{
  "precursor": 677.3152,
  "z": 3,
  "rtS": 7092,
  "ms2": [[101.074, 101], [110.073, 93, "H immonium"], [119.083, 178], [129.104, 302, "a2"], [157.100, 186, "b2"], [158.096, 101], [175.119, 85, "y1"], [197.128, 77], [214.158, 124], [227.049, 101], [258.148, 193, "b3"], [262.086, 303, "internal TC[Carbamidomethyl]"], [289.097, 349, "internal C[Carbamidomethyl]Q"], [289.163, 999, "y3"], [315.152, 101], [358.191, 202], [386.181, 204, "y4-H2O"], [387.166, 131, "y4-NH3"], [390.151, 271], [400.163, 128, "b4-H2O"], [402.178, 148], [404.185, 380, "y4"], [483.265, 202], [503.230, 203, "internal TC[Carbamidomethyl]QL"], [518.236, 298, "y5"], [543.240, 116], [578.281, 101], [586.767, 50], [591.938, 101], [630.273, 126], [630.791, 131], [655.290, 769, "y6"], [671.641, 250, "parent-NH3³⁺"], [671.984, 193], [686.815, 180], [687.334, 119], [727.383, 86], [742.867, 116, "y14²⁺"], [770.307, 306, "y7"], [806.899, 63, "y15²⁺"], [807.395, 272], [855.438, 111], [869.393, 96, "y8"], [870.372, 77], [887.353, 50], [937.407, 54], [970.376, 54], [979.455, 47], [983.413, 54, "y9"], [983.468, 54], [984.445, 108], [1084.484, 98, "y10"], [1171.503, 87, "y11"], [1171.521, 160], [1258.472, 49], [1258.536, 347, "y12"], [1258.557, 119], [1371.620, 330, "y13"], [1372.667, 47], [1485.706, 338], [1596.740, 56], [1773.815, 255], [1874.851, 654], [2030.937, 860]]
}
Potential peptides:
* GVTC[Carbamidomethyl]QLISSTNVDHNN[Deamidated]GGR (98%)
Mods: carbamidomethylation on C4 and deamidation on N16 | Calculated monoisotopic mass: 2028.9283 Da | Precursor mass error: -2.2 ppm | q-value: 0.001 | Order not fixed by the main ion series: G1-V2

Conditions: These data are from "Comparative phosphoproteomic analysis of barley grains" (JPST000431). The study asks how abscisic acid signalling through protein phosphorylation changes during after-ripening, when barley seed dormancy is lost. Phosphoproteomes of embryos from barley grains were compared. Cleaved with trypsin. Acquisition instrument: TripleTOF 5600.